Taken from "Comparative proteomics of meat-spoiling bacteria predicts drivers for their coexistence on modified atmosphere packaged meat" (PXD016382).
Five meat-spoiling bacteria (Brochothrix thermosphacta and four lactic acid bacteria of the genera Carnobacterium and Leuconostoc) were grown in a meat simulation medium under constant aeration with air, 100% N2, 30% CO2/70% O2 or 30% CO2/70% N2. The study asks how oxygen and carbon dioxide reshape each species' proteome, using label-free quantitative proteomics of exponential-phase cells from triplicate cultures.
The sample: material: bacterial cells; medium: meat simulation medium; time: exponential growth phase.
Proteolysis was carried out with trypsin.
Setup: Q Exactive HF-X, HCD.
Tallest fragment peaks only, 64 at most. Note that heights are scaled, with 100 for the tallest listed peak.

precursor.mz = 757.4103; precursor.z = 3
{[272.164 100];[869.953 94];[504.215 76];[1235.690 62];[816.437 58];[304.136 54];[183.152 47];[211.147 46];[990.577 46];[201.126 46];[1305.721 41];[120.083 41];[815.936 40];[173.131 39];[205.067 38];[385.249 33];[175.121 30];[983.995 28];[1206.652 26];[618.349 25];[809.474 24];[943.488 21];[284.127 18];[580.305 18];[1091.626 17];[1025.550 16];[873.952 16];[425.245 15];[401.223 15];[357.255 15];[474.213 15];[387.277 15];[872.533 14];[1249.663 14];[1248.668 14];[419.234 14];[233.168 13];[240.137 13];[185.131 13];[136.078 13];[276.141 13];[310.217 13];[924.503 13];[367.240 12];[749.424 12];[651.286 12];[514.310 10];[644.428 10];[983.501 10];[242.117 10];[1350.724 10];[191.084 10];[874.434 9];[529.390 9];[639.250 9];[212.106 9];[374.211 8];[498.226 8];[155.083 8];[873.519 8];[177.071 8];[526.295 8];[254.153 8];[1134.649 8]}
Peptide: SIALFPGSFDPLTN[Deamidated]GHLDVIR (very high, 99%)
Formula: C104H160N26O31
Monoisotopic mass: 2269.1743 Da
Precursor error: +15.3 ppm
Protein: Phosphopantetheine adenylyltransferase (coaD, A0AB35FZV9)
Protein positions: 2-22
Order taken from the database: S1-I2, P6-F9, P11-L12, G15-D18, V19-I20
Fragment ions: 120.083 imm F | 155.083 internal PG | 173.131 a2 | 175.121 y1 | 183.152 internal PL-CO | 185.131 internal IA | 201.126 b2 | 211.147 internal PL | 242.117 internal PGS | 254.153 b3-H2O | 272.164 b3 | 357.255 a4 | 367.240 b4-H2O | 385.249 b4 | 387.277 y3 | 504.215 internal PGSFD | 514.310 b5-H2O | 618.349 y11^2 | 809.474 y7 | 869.953 y16^2 | 924.503 y8 | 943.488 y17^2 | 983.501 b19-NH3^2 | 1025.550 y9 | 1235.690 y11 | 1350.724 y12